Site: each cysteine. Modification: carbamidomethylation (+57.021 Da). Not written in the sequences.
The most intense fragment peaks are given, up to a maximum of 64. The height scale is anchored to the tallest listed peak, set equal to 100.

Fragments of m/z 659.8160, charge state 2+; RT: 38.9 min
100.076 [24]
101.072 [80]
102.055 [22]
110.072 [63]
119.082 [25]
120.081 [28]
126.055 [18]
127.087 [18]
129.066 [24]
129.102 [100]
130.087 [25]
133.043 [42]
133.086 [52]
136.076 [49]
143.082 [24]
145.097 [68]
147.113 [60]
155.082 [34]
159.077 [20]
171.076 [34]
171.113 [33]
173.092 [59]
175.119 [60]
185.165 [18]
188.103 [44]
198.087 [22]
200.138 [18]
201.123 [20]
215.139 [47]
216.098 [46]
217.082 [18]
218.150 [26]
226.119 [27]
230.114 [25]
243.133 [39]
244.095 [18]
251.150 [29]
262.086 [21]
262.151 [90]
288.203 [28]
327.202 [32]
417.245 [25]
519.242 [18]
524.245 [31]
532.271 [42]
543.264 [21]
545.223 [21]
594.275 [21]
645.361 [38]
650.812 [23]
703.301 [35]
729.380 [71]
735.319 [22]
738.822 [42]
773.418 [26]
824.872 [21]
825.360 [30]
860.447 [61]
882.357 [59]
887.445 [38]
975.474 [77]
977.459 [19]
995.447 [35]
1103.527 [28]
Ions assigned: {"y1 +R": 175.119, "y2 +L": 288.203, "y3 +E": 417.245, "y4 +D": 532.271, "y5 +I": 645.361, "y6 +Q": 773.418, "y7 +S": 860.447, "y8 +D": 975.474, "y9 +Q": 1103.527, "b2 +NT": 216.098, "y9-18(2+)": 543.264, "y10-17(2+)": 594.275, "b2-18": 198.087, "a2": 188.103, "p-18(2+)": 650.812, "imm(Q)": 101.072, "imm(E)": 102.055}
Leading candidate: NTQDSQIDELR
Certainty: 0.99
Alternative assignments: n/a
Chemical formula: C52H87N17O23 | Calculated monoisotopic mass: 1317.6161 Da | Share of listed intensity explained: 28% | Protein: Ankyrin repeat protein 1 (GL50803_0017288, A0A644F926) | Location: 879-889 | Species: Giardia intestinalis | Order taken from the database: N1-T2

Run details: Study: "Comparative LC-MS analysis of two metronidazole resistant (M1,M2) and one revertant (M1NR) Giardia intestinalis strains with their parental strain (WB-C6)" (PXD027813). Source species: Giardia lamblia ATCC 50803. Sample details: material: trophozoite cells; medium: TYI-S-33; strain: WB-C6; genotype: parental, metronidazole sensitive. Protease for the digest: trypsin. Precursors were fragmented using HCD; instrument: Q Exactive Plus.